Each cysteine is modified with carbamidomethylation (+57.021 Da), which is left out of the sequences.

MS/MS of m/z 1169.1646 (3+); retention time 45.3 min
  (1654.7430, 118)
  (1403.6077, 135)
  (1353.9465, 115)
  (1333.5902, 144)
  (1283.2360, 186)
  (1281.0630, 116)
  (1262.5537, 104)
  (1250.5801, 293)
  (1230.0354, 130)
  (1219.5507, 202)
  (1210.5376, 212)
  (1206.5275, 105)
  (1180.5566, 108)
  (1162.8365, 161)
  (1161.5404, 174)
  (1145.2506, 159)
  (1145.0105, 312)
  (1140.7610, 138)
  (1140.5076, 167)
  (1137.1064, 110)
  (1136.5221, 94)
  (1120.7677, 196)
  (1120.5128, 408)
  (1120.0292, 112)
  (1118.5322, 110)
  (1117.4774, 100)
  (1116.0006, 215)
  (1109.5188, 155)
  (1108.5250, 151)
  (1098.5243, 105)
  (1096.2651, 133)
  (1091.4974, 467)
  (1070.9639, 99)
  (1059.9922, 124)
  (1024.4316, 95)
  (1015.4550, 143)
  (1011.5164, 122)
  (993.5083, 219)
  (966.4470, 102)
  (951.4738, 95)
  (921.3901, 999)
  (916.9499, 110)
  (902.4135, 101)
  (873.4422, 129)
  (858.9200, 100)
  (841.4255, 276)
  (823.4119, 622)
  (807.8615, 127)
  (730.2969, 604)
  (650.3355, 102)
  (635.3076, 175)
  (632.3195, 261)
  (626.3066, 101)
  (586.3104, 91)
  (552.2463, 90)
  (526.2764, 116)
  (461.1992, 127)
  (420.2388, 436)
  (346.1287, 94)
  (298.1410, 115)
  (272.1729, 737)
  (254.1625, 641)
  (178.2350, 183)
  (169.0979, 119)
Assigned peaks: y(2)+ = 272.17, y(8)+ = 921.39, y(8)++ = 461.20, y(10)+ = 1091.50, y(11)+ = 1206.53, y(22)++ = 1219.55, y(2)-H2O+ = 254.16, y(5)-H3PO4+ = 526.28, y(8)-H3PO4+ = 823.41, y(13)-H2O+ = 1403.61, y(20)-H2O++ = 1059.99, y(22)-H2O++ = 1210.54, b(2)-H3PO4+ = 169.10, b(3)-H3PO4+ = 298.14
Proposed peptides:
  VS[Phospho]EEAESQQWDTSKGDQVSQN[Deamidated]GLPAEQGS[Phospho]PR, more likely than not

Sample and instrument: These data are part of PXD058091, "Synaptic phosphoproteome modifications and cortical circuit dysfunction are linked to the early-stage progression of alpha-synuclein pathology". Biological source: Mus musculus. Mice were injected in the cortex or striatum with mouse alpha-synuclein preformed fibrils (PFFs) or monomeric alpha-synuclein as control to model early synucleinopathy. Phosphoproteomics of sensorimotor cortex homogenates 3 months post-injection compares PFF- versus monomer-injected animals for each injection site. Sample conditions: strain: C57; material: sensorimotor cortex homogenate; treatment: alpha-synuclein preformed fibrils; time: 3 months post-injection; extract: phosphopeptide enrichment (PolyMAC). The sample was digested using trypsin. Setup: Orbitrap Fusion Lumos, HCD.